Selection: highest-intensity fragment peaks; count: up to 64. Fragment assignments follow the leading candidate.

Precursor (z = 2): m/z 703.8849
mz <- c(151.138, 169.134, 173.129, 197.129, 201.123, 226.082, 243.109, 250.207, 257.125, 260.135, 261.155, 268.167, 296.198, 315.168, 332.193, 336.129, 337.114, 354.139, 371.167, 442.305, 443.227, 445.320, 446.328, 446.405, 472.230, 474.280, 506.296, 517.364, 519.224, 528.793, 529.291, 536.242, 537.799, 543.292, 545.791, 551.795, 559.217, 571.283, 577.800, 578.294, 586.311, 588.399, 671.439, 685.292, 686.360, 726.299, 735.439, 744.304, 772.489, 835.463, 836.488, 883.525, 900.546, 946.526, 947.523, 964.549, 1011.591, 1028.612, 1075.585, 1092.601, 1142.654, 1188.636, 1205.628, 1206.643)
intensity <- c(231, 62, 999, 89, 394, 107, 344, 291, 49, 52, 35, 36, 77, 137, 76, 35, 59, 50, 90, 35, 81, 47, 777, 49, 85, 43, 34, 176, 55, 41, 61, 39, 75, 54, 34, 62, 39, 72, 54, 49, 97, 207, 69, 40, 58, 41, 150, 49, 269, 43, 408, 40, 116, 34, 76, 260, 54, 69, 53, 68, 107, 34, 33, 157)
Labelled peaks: {"151.138": "y1 +K[Label:2H(4)]", "250.207": "y2 +V", "446.328": "y4 +PV", "517.364": "y5 +A", "588.399": "y6 +A", "735.439": "y7 +M[Oxidation]", "836.488": "y8 +T", "964.549": "y9 +Q", "1092.601": "y10 +Q", "1206.643": "y11 +N", "201.123": "b2 +TV", "315.168": "b3 +N", "443.227": "b4 +Q", "571.283": "b5 +Q", "671.439": "y7-CH4SO", "772.489": "y8-CH4SO", "900.546": "y9-CH4SO", "946.526": "y9-H2O", "947.523": "y9-NH3", "1075.585": "y10-NH3", "537.799": "y10-H2O++", "1142.654": "y11-CH4SO", "1188.636": "y11-H2O", "173.129": "a2", "543.292": "a5", "169.134": "int PV-CO", "197.129": "int PV", "243.109": "int NQ", "257.125": "int QQ", "268.167": "int APV", "296.198": "int PVV", "371.167": "int NQQ"}
Matches: {"TVNQQTM[Oxidation]AAPVVK[Label:2H(4)]": "99%"}
Precursor mass error: +1.1 ppm; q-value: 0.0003; Measured neutral mass: 1405.755 Da; Stretches of unproven order: T1-V2, P10-V11

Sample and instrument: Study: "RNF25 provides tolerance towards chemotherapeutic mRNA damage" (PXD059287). The sample was taken from Homo sapiens. Conditions of this sample: strain: HAP1; material: cells; dose: 5 µM; time: 4 hours; extract: diGly (ubiquitin remnant) peptide enrichment. Proteolysis: trypsin. These are HCD spectra acquired on Q Exactive Plus.